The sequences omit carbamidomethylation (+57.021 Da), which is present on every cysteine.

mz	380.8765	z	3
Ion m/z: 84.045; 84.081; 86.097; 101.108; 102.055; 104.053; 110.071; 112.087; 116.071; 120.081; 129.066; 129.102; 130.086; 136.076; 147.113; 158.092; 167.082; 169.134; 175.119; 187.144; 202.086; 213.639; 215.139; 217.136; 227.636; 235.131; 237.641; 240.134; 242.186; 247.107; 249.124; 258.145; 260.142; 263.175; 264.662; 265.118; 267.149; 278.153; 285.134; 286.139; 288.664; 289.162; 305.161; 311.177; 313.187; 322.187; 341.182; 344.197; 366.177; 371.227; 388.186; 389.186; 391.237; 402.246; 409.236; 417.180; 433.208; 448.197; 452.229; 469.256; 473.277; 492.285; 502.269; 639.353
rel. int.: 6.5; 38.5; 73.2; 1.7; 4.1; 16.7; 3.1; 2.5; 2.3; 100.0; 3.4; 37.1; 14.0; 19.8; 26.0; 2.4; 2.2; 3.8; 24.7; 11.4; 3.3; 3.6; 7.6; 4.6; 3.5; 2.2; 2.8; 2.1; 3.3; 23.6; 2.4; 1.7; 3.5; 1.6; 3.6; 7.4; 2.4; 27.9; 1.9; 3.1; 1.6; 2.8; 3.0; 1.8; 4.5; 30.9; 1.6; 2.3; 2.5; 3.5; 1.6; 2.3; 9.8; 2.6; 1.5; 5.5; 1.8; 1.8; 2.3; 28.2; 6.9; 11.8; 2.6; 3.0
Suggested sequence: IKEMFTIMK (firm)
Molecular formula: C52H89N11O13S2
Calculated mass: 1139.6083 Da
Matched intensity: 65%
Backbone bonds with an ion: 7 of 8
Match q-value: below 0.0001
From protein: unspecific monooxygenase (LOC127355583, A0A8C4GZF9)
Measured neutral mass: 1139.608 Da
Stretches of unproven order: I1-K2
Fragment matches: 84.05 -> immonium E-H2O | 84.08 -> immonium K-NH3 | 86.10 -> immonium L/I | 101.11 -> immonium K | 102.06 -> immonium E | 104.05 -> immonium M | 120.08 -> immonium F | 129.10 -> y1-H2O | 130.09 -> y1-NH3 | 147.11 -> y1 | 187.14 -> TI-CO internal | 215.14 -> TI internal | 237.64 -> y4-H2O++ | 240.13 -> KE-H2O internal | 242.19 -> b2 | 249.12 -> FT internal | 258.15 -> KE internal | 260.14 -> y2-H2O | 278.15 -> y2 | 311.18 -> y5-H2O++ | 371.23 -> b3 | 389.19 -> KEM internal | 391.24 -> y3 | 492.29 -> y4 | 502.27 -> b4 | 639.35 -> y5

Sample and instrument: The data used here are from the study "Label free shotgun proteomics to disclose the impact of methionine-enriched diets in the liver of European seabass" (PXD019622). Material from Dicentrarchus labrax was analysed. Sample details: material: liver; time: 85 days of feeding. Enzyme: trypsin. The measurements were made on Q Exactive.